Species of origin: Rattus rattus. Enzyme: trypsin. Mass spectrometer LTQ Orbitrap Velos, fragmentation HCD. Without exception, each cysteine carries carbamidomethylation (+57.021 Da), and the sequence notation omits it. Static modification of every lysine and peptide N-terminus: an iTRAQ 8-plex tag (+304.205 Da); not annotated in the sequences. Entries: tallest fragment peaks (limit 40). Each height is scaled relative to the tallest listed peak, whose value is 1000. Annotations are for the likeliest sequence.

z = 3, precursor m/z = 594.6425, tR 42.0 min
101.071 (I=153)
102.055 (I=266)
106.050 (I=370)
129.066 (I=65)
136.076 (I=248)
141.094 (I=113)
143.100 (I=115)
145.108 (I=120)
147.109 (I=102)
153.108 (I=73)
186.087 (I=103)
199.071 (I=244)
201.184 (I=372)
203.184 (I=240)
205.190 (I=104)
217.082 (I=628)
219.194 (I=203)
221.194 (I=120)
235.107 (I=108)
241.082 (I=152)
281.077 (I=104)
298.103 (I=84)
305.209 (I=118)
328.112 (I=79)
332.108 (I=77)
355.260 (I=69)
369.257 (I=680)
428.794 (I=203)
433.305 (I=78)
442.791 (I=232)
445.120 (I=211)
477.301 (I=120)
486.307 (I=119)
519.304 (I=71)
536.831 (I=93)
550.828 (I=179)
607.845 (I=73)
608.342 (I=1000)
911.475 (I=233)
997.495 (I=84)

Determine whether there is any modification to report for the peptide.
No modifications to list.

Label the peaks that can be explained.
101.071: immonium Q
102.055: immonium E
106.050: y(1)
186.087: int GQ
217.082: y(2)-18
235.107: int FS
305.209: tag ion
332.108: int SED
369.257: b(1)^2
442.791: b(2)^2
477.301: b(3)-18^2
486.307: b(3)^2
550.828: b(4)^2
608.342: b(5)^2

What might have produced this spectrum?
KFSEDFGQES
Assignment confidence: 99%
Not ruled out: none found

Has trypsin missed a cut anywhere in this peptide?
1; cleavage was missed after K1.

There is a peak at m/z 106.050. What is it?
m/z 106.050 represents y(1), namely the last residue (S), charge 1+.

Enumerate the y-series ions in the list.
y1.